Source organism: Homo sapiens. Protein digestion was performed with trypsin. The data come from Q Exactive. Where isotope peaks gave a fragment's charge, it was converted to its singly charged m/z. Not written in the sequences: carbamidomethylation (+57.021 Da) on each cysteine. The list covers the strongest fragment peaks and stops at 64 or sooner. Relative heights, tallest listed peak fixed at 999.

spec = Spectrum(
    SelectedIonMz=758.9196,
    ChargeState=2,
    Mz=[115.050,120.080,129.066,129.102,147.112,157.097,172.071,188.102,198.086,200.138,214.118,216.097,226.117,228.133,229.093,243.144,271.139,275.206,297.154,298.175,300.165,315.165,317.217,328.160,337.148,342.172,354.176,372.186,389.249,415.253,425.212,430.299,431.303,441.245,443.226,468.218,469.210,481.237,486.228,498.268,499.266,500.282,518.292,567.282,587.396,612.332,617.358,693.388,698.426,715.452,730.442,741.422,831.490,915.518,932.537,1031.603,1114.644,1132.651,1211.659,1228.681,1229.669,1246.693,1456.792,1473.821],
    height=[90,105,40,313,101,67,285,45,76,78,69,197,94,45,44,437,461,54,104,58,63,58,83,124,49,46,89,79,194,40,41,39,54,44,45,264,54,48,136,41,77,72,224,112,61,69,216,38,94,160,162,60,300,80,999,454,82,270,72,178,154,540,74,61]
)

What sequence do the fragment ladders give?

The precursor at m/z 758.9196 with charge 2+ has a neutral mass of 1515.825 Da.

y series from the C-terminal end, starting value H2O + H+ (19.018):
y1 147.112: +128.094 = K
y2 275.206: +128.094 = K
y3 389.249: +114.043 = N
y4 518.292: +129.043 = E
y5 617.358: +99.066 = V
y6 730.442: +113.084 = L/I
y7 831.490: +101.048 = T
y8 932.537: +101.047 = T
y9 1031.603: +99.066 = V
y10 1132.651: +101.048 = T
y11 1246.693: +114.042 = N
Remaining mass between the last y ion and MH+: 270.14 = possibly N + R (order not shown)

b ions in order from the N-terminus, measured from a proton (1.007):
b? 115.050: +114.043 = tentatively N, or G + G
b? 172.071: +57.021 = G
b? 271.139: +99.068 = V
b? 486.228: +215.089 = possibly N + T, or Q + S (order not shown)

That gives {114.043}GVNTVTTLVENKK; these steps do not settle the rest. L stands for leucine or isoleucine, which have the same mass.

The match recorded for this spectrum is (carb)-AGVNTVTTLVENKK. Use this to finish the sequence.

(carb)-A weighs 114.043, for the gap of 114.043.
Peptide mass: 1515.826 Da (calculated).

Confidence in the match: probable
Assigned peaks: {"115.05": "b1", "129.10": "y1-18", "147.11": "y1", "157.10": "GV internal", "172.07": "b2", "188.10": "NT-28 internal", "198.09": "NT-18 internal", "214.12": "VN internal", "216.10": "NT internal", "243.14": "a3", "271.14": "b3", "275.21": "y2", "297.15": "VNT-18 internal", "315.17": "VNT internal", "354.18": "ENK-18 internal", "372.19": "ENK internal", "389.25": "y3", "415.25": "VTTL internal", "468.22": "b5-18", "486.23": "b5", "500.28": "y4-18", "518.29": "y4", "567.28": "b6-18", "617.36": "y5", "693.39": "y13-17^2+", "730.44": "y6", "831.49": "y7", "915.52": "y8-17", "932.54": "y8", "1031.60": "y9", "1114.64": "y10-18", "1132.65": "y10", "1228.68": "y11-18", "1229.67": "y11-17", "1246.69": "y11"}